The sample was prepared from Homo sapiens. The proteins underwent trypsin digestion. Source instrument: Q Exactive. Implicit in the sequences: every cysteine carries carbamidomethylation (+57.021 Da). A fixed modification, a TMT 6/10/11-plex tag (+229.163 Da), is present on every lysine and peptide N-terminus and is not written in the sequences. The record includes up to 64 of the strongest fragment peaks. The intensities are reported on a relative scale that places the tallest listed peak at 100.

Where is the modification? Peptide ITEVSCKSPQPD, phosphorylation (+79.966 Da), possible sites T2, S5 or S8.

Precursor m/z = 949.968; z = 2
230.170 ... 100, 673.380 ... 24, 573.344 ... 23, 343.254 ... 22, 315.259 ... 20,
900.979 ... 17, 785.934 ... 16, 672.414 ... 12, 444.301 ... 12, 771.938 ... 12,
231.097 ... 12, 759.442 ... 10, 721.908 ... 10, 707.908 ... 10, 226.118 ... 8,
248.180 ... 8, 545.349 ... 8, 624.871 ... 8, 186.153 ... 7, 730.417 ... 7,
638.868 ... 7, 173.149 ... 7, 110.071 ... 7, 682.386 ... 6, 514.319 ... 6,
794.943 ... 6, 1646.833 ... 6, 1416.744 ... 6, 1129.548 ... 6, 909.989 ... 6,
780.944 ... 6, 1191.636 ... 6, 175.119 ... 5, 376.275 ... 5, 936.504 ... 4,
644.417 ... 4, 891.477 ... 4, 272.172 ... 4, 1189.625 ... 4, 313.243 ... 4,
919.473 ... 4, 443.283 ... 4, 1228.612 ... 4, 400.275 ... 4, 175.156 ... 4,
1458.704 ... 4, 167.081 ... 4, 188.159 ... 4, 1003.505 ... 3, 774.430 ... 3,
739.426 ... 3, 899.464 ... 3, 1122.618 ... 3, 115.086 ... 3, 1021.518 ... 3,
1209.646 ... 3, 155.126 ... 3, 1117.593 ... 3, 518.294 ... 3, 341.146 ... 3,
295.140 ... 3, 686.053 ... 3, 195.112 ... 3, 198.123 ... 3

The site is S8, that is, ITEVSCKS[Phospho]PQPD. On the basis of b7^2 at 638.868, b5 at 759.442 and b6 at 919.473, the site that fits is S8, not S5. S8 accounts for b2 at 444.301, b3 at 573.344 and b4 at 672.414, which T2 cannot do.

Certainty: 99%
Identified fragments:
198.123,int PQ-CO
226.118,int PQ
230.170,whole tag
231.097,y2
315.259,a1
341.146,y3-H2O
343.254,b1
444.301,b2
518.294,int CK
545.349,a3
573.344,b3
638.868,b7^2
644.417,a4
672.414,b4
673.380,b8-H3PO4^2
721.908,b9-H3PO4^2
759.442,b5
785.934,b10-H3PO4^2
891.477,a6
900.979,parent-H3PO4^2
919.473,b6
1129.548,y8-H3PO4
1228.612,y9-H3PO4
1458.704,y11-H3PO4